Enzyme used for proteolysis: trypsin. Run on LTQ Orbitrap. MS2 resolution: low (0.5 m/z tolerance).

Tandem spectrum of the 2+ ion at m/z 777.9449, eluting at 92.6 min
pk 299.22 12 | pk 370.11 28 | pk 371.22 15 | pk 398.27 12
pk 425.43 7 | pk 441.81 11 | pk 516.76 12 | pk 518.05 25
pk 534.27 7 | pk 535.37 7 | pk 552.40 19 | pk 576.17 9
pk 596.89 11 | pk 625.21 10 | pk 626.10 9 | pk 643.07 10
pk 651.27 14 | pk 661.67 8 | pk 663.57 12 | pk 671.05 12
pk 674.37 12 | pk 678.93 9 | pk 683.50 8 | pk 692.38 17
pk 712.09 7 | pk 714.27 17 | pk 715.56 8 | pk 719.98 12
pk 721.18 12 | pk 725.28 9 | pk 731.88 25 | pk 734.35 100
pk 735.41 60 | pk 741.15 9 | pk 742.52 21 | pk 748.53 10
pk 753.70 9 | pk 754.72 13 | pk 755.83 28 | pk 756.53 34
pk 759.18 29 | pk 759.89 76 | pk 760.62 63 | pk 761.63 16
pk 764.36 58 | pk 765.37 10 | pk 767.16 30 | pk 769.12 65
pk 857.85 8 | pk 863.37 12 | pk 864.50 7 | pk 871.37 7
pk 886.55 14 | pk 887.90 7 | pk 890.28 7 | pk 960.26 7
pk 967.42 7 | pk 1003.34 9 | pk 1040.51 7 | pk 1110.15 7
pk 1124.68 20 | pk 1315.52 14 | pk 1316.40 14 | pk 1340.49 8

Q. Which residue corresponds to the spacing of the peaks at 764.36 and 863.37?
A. Between the peaks lies a gap of 99.01, matching valine (V), for which the residue mass is 99.07.

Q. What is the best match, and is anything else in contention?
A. LTTDFNVIVQALSK[+6.0201]
Estimated confidence: 0.99

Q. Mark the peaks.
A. prec-H2O++ (769.12), y7 (764.36), y10 (1124.68), y5 (552.40), b6 (692.38), b8-H2O (886.55), b12 (1315.52), y6 (651.27), b12 M+1 (1316.40), b6-H2O (674.37), y12++ (671.05), y8 (863.37), y7 M+1 (765.37), b9 (1003.34), y5-H2O (534.27), y8 M+1 (864.50)

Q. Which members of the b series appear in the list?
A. b6, b9 and b12.

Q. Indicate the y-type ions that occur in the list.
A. y5, y6, y7, y8, y10 and y12.